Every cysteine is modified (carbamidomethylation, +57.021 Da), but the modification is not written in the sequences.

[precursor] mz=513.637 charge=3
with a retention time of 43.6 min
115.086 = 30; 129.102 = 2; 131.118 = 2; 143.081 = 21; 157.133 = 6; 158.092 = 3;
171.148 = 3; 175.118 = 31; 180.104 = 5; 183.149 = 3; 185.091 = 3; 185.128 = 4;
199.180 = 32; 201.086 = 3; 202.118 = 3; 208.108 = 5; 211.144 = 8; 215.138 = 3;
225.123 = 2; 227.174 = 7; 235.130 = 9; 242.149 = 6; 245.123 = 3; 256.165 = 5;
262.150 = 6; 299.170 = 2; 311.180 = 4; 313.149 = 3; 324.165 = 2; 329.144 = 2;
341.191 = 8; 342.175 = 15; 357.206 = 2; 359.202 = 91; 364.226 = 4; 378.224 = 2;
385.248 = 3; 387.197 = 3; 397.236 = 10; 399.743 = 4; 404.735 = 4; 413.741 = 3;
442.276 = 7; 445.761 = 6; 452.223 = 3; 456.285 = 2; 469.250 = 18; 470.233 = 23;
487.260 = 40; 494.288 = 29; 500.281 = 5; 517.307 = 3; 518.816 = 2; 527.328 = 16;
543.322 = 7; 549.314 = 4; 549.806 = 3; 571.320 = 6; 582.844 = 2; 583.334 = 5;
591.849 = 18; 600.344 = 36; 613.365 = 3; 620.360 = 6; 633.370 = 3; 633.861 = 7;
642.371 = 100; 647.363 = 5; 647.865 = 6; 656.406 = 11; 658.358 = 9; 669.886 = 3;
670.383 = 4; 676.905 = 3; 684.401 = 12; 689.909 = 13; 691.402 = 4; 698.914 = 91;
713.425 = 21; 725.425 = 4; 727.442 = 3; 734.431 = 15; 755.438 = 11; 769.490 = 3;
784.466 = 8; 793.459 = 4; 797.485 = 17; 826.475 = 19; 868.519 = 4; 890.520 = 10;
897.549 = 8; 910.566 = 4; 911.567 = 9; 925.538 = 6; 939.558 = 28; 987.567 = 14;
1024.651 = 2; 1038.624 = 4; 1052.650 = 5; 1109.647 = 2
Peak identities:
- 115.086: a2
- 143.081: b2
- 157.133: internal AL-CO
- 158.092: y1-NH3
- 175.118: y1
- 180.104: y3^2+
- 185.091: internal PS
- 185.128: internal AL
- 199.180: internal LI-CO
- 215.138: internal LT
- 227.174: internal LI
- 235.130: y4-H2O^2+
- 242.149: internal IQ
- 245.123: y2-NH3
- 256.165: b3
- 262.150: y2
- 313.149: internal QPS
- 341.191: y3-H2O
- 342.175: y3-NH3
- 359.202: y3
- 378.224: b7^2+
- 387.197: internal TER
- 404.735: b8-H2O^2+
- 413.741: b8^2+
- 469.250: y4-H2O
- 470.233: y4-NH3
- 487.260: y4
- 500.281: internal LTER
- 518.816: y9-NH3^2+
- 527.328: y9^2+
- 582.844: y10-H2O^2+
- 583.334: y10-NH3^2+
- 591.849: y10^2+
- 600.344: y5
- 633.370: y11-H2O^2+
- 633.861: y11-NH3^2+
- 642.371: y11^2+
- 689.909: y12-H2O^2+
- 698.914: y12^2+
- 713.425: y6
- 725.425: y13-H2O^2+
- 727.442: a7
- 734.431: y13^2+
- 755.438: b7
- 784.466: y7
- 826.475: b8
- 897.549: y8
- 911.567: a9
- 939.558: b9
- 1024.651: a10
- 1052.650: b10
What it could be:
#1 AALTERLALIQPSR [99%]
PTMs: none
Formula: C67H119N21O20
Matched intensity: 75%
Bonds covered: 13 of 13
Protein's organism: Homo sapiens
Order not shown by the fragments: none

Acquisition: Organism(s): Homo sapiens. The peptides result from digestion with trypsin. Peptide fragmentation: HCD.